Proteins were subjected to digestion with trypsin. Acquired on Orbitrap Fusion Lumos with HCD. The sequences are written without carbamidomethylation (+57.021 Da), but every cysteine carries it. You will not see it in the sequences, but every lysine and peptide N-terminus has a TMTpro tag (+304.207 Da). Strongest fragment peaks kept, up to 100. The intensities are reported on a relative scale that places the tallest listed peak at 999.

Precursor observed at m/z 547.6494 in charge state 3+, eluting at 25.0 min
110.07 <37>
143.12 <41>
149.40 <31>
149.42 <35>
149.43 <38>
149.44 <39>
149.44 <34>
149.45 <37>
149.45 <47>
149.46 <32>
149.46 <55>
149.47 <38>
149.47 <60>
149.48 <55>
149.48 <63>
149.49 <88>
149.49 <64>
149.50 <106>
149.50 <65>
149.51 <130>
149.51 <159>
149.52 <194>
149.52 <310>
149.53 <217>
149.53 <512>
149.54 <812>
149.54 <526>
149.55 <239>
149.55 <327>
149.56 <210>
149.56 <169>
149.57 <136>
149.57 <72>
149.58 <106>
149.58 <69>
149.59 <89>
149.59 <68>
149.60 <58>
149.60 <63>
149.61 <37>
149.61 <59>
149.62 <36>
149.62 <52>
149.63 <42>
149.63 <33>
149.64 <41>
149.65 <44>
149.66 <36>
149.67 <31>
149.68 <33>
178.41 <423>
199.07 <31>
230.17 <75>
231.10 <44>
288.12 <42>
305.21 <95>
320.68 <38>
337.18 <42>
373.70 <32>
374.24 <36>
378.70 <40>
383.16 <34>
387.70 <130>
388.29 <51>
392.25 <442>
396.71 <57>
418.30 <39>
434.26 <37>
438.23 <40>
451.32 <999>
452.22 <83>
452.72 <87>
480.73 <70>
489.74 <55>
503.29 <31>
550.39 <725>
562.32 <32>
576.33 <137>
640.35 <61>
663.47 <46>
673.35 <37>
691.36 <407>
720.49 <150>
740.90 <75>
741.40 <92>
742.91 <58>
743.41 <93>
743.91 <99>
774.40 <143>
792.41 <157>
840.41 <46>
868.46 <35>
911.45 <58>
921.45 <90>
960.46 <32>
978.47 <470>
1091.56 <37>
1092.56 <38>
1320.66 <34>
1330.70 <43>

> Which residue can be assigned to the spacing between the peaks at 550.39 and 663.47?
A difference of 113.08 is observed; it matches leucine or isoleucine (L/I), residue mass 113.08.

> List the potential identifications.
1. SPSDTEGLVK | confident

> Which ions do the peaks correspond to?
mz,ion
451.32,y1
550.39,y2
663.47,y3
720.49,y4
392.25,b1
576.33,b3
691.36,b4
792.41,b5
921.45,b6
978.47,b7
1091.56,b8
673.35,b4-H2O
774.40,b5-H2O
960.46,b7-H2O
288.12,TEG internal
305.21,whole tag
1092.56,b8 isotope

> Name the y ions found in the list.
y1, y2, y3 and y4.

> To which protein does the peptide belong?
Myelin protein zero-like protein 1 (MPZL1, O95297), residues 219 to 228.